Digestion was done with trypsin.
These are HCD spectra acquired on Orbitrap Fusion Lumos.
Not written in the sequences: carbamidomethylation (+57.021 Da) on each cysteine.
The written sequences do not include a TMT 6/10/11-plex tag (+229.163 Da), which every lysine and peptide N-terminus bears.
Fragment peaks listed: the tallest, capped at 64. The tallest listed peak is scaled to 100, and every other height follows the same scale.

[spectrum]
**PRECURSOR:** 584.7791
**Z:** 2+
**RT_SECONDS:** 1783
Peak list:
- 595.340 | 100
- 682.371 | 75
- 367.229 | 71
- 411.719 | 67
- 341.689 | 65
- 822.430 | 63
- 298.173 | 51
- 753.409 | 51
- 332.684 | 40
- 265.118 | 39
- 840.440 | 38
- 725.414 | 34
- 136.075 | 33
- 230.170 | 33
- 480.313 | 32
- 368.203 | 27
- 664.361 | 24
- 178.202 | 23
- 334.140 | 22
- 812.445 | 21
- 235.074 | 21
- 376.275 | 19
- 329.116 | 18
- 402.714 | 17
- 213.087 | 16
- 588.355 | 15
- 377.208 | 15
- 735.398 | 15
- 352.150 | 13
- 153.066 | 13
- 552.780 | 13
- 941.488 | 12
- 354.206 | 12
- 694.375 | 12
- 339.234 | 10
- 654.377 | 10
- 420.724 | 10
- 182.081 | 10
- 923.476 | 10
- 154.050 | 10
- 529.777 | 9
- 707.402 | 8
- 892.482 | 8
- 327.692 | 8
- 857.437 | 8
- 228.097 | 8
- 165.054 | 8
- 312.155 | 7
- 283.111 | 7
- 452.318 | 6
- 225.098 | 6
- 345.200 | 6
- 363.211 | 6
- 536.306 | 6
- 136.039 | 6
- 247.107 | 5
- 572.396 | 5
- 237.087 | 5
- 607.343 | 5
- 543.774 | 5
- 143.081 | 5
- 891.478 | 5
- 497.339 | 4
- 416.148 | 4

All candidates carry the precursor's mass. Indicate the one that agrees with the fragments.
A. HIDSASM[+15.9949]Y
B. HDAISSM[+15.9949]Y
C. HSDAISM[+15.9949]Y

A.

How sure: 0.99
Peak identities:
- y1, 182.081
- y2, 329.116
- y3, 416.148
- b1, 367.229
- b2, 480.313
- b3, 595.340
- b4, 682.371
- b4²⁺, 341.689
- b5, 753.409
- b5²⁺, 377.208
- b6, 840.440
- b6²⁺, 420.724
- y2-CH4SO, 265.118
- y3-CH4SO, 352.150
- b4-H2O, 664.361
- b4-H2O²⁺, 332.684
- b5-H2O, 735.398
- b5-H2O²⁺, 368.203
- b6-H2O, 822.430
- b6-H2O²⁺, 411.719
- b7-CH4SO, 923.476
- a1, 339.234
- a2, 452.318
- a4, 654.377
- a5, 725.414
- a6, 812.445
- precursor-CH4SO²⁺, 552.780
- int. SM[+15.9949], 235.074
- immonium Y, 136.075
- whole tag, 230.170